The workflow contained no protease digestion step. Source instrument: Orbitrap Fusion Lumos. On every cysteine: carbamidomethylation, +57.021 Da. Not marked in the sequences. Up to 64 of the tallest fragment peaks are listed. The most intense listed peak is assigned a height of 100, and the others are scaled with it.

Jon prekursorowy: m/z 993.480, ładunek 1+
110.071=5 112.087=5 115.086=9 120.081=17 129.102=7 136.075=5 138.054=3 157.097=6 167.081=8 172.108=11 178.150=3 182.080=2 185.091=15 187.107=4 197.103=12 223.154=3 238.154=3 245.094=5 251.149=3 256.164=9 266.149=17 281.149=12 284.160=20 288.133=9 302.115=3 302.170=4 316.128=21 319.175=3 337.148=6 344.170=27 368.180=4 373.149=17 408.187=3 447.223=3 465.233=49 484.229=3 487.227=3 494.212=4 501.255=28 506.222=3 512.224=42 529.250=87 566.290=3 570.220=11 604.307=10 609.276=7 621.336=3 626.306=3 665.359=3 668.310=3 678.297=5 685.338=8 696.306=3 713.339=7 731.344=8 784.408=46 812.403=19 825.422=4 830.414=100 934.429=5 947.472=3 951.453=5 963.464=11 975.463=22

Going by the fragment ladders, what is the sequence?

Converting the precursor at m/z 993.480 (1+) to neutral mass gives 992.473 Da.

In the y series, reading runs from the C-terminus and begins at water plus a proton (19.018):
y1 182.080: +163.062 = Y
y2 281.149: +99.069 = V
y3 368.180: +87.031 = S
y4 465.233: +97.053 = P
y5 621.336: +156.103 = R
y7 825.422: +204.086 = a gap that could be F + G
Going from the last y ion to the whole peptide (MH+): 168.06 = a gap of unknown composition

The b ions, taken from the N-terminus, build up from a proton (1.007):
b ion 316.128: +315.121 = a gap that could be E + W
b ion 373.149: +57.021 = G
b ion 529.250: +156.101 = R
b ion 626.306: +97.056 = P
b ion 713.339: +87.033 = S
b ion 812.403: +99.064 = V
Last b ion to MH+ minus water: 163.07 = Y

From b 316.128, y 825.422 and the neutral mass: 147.06 = F

Sequence with mass gaps: [168.06 Da]FGRPSVY.

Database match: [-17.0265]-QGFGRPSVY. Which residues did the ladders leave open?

[-17.0265]-QG weighs 168.053, for the gap of 168.06.
Calculated mass 992.472 Da; observed 992.473 Da.

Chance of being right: 99%
Identified fragments:
- y(1), 182.08
- y(2), 281.15
- y(3), 368.18
- y(4), 465.23
- y(5), 621.34
- y(7), 825.42
- b(3), 316.13
- b(4), 373.15
- b(5), 529.25
- b(6), 626.31
- b(7), 713.34
- b(8), 812.40
- y(4)-H2O, 447.22
- y(5)-NH3, 604.31
- b(5)-NH3, 512.22
- b(6)-NH3, 609.28
- b(7)-NH3, 696.31
- a(3), 288.13
- a(5), 501.26
- a(7), 685.34
- a(8), 784.41
- p-H2O, 975.46
- int. PS-CO, 157.10
- int. PS-H2O, 167.08
- int. PS, 185.09
- int. SV, 187.11
- int. PSV-H2O, 266.15
- int. PSV, 284.16
- imm(R-NH3), 112.09
- imm(F), 120.08
- imm(Y), 136.08